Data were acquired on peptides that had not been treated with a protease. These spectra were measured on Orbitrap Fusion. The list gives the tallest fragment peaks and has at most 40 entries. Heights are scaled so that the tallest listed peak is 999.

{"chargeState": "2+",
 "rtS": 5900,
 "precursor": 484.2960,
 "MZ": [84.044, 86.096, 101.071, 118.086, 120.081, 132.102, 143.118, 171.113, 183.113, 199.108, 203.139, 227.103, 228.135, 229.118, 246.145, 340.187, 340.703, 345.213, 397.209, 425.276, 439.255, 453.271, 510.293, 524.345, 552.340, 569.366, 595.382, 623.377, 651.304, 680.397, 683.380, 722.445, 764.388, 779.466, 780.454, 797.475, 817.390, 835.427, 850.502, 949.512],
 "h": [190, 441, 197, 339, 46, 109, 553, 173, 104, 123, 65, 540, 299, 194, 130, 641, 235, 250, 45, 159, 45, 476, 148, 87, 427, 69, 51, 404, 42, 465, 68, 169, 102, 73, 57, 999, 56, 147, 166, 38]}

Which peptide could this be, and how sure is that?
GIPELIVQV
Est. probability: 99%

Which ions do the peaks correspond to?
84.04 -> immonium E-18, 86.10 -> immonium L/I, 101.07 -> immonium Q, 118.09 -> y1, 143.12 -> a2, 171.11 -> b2, 199.11 -> int PE-28, 227.10 -> int PE, 228.14 -> y2-18, 229.12 -> y2-17, 246.15 -> y2, 340.19 -> int IPE, 345.21 -> y3, 397.21 -> b4, 453.27 -> int IPEL, 510.29 -> b5, 552.34 -> int PELIV, 595.38 -> a6, 623.38 -> b6, 680.40 -> int PELIVQ, 722.45 -> b7, 779.47 -> y7-18, 780.45 -> y7-17, 797.48 -> y7, 850.50 -> b8

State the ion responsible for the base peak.
You are looking at y7 at m/z 797.475, which corresponds to the last 7 residues (PELIVQV), charge 1+.

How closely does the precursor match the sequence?
By calculation the m/z is 484.2948, which means an error of +2.5 ppm.

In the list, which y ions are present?
y1, y2, y3 and y7.

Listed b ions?
b2, b4, b5, b6, b7 and b8.